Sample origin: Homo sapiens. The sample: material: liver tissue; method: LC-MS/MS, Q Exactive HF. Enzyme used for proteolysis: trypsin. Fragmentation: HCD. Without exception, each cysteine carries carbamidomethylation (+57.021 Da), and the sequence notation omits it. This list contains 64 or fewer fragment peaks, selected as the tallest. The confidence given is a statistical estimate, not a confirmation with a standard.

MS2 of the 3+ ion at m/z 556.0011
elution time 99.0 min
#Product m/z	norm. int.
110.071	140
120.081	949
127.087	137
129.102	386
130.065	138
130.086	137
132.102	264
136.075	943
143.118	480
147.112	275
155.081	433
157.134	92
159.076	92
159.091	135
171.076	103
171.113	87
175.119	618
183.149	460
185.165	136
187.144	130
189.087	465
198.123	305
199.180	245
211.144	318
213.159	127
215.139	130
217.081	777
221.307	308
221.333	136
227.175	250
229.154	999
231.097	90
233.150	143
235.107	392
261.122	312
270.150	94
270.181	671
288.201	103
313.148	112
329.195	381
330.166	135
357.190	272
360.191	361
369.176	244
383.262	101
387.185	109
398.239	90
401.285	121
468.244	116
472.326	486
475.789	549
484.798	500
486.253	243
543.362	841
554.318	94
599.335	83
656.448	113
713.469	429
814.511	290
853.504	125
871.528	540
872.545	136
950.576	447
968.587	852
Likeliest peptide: SELGVLVPGTGLAAILR
How sure: 0.99
Mods: none | Elemental formula: C75H132N20O22 | Calculated monoisotopic mass: 1664.9825 Da | Matched intensity: 55% | Bonds covered: 15 of 16 | Source protein: 60 kDa lysophospholipase (ASPG, Q86U10) | Protein positions: 24-40 | Organism: Homo sapiens | Precursor neutral mass: 1664.981 Da
Assigned peaks:
y1 +R 175.119
y2 +L 288.201
y3 +I 401.285
y4 +A 472.326
y5 +A 543.362
y6 +L 656.448
y7 +G 713.469
y8 +T 814.511
y9 +G 871.528
y10 +P 968.587
y10(2+) 484.798
b2 +SE 217.081
b3 +L 330.166
b4 +G 387.185
b5 +V 486.253
b6 +L 599.335
y10-H2O 950.576
y10-H2O(2+) 475.789
b4-H2O 369.176
b5-H2O 468.244
a2 189.087
int. PG-CO 127.087
int. LG-CO 143.118
int. PG 155.081
int. GT 159.076
int. LG 171.113
int. VL-CO 185.165
int. IL-CO 199.180
int. VL 213.159
int. IL 227.175
int. LGV 270.181
int. PGTG 313.148
int. LGVL 383.262